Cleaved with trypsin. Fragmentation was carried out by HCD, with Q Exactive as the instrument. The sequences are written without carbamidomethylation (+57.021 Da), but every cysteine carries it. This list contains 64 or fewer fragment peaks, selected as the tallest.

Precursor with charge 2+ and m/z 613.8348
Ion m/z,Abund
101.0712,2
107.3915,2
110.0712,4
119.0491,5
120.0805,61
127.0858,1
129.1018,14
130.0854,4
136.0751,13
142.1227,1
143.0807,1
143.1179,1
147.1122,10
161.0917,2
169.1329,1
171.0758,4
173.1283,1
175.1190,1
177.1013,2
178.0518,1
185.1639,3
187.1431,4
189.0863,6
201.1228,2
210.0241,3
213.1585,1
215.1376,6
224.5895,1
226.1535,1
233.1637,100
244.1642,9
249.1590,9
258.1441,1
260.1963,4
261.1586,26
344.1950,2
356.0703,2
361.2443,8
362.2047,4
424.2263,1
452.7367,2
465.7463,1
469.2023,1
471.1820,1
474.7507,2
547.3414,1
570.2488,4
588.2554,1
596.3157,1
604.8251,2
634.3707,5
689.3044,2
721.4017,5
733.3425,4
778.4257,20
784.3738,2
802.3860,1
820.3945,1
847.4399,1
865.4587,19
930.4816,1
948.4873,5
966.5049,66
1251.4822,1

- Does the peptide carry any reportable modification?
  None to report.

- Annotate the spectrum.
  y(1)+ at 147.1122, y(2)+ at 260.1963, y(3)+ at 361.2443, y(5)+ at 547.3414, y(6)+ at 634.3707, y(7)+ at 721.4017, y(8)+ at 778.4257, y(9)+ at 865.4587, y(10)+ at 966.5049, b(2)+ at 261.1586, b(3)+ at 362.2047, y(1)-H2O+ at 129.1018, y(1)-NH3+ at 130.0854, y(9)-H2O+ at 847.4399, y(9)-H2O++ at 424.2263, y(10)-H2O+ at 948.4873, y(10)-H2O++ at 474.7507, b(3)-H2O+ at 344.1950, a(2)+ at 233.1637, precursor-H2O++ at 604.8251, internal-TS-CO at 161.0917, internal-TS-H2O at 171.0758, internal-VT-CO at 173.1283, internal-IT-CO at 187.1431, internal-TS at 189.0863, internal-VT at 201.1228, internal-IT at 215.1376, imm. F at 120.0805

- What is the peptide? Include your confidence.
  #1 FITSGSSSVTIK (prob. 0.99)

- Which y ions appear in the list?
  y1, y2, y3, y5, y6, y7, y8, y9 and y10.

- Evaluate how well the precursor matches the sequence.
  Against the calculated m/z of 613.8350, the error is -0.3 ppm.